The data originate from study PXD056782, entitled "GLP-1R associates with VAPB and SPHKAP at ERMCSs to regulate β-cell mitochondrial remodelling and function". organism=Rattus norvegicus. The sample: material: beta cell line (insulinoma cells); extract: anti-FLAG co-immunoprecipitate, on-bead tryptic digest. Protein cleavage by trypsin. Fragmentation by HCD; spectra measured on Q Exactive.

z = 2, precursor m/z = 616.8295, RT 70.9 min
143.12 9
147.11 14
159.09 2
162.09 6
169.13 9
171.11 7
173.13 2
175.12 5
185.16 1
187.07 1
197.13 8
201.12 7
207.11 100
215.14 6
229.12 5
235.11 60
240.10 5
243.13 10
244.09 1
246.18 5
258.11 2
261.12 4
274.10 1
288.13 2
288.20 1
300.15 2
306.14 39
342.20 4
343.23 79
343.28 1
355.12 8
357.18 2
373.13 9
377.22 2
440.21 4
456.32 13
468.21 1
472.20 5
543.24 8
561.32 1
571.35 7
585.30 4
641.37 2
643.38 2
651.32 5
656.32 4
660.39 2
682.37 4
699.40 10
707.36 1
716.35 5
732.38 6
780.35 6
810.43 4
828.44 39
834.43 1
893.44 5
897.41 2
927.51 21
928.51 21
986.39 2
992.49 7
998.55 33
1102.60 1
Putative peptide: SFAVEQDIPVK (0.99)
Molecular formula: C56H89N13O18
Calculated monoisotopic mass: 1231.6449 Da
Precursor error: -0.3 ppm
Share of listed intensity explained: 82%
Measured neutral mass: 1231.644 Da
Termini: one end was not made by the enzyme
Residues whose order the peaks leave open: S1-F2
Assignments:
* 143.12 = int AV-CO
* 147.11 = y1
* 169.13 = int PV-CO
* 171.11 = int AV
* 197.13 = int PV
* 201.12 = int VE-CO
* 207.11 = a2
* 229.12 = int VE
* 235.11 = b2
* 240.10 = int EQ-H2O
* 244.09 = int QD
* 246.18 = y2
* 258.11 = int EQ
* 288.13 = b3-H2O
* 300.15 = int AVE
* 306.14 = b3
* 343.23 = y3
* 355.12 = int EQD-H2O
* 357.18 = int VEQ
* 373.13 = int EQD
* 456.32 = y4
* 472.20 = int VEQD
* 571.35 = y5
* 682.37 = y6-NH3
* 699.40 = y6
* 810.43 = y7-H2O
* 828.44 = y7
* 927.51 = y8
* 928.51 = y8 13C
* 998.55 = y9